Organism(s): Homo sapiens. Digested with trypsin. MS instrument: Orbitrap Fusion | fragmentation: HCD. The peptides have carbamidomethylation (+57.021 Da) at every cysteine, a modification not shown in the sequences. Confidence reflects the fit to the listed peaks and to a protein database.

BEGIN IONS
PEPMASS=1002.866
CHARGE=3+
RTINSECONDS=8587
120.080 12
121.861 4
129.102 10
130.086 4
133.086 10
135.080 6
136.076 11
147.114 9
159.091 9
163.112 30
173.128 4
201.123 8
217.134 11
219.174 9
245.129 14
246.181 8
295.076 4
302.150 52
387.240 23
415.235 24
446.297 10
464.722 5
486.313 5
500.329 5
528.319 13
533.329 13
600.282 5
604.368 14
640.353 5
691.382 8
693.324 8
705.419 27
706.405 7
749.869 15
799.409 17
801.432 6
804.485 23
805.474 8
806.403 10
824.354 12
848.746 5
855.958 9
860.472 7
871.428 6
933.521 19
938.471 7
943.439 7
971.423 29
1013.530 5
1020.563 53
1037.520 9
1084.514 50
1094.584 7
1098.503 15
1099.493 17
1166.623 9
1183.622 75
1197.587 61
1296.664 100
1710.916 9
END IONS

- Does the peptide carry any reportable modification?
  Modifications to report: none.

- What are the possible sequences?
  VNSEQEHFLIVPFGLLYSEVTASSLVK
Confidence: near certain, 99%

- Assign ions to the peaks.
  120.080 F immonium | 129.102 y1-H2O | 130.086 y1-NH3 | 136.076 Y immonium | 147.114 y1 | 173.128 internal VT-CO | 201.123 internal VT | 217.134 internal PF-CO | 245.129 internal PF | 246.181 y2 | 302.150 internal PFG | 415.235 internal PFGL | 446.297 y4 | 528.319 internal PFGLL | 533.329 y5 | 604.368 y6 | 640.353 y12-NH3 2+ | 691.382 internal PFGLLY | 705.419 y7 | 799.409 b14 2+ | 804.485 y8 | 824.354 b7 | 855.958 b15 2+ | 933.521 y9 | 971.423 b8 | 1020.563 y10 | 1037.520 b18 2+ | 1084.514 b9 | 1183.622 y11 | 1197.587 b10 | 1296.664 b11 | 1710.916 b15

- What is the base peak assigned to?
  m/z 1296.664 = b11; the first 11 residues (VNSEQEHFLIV), charge 1+.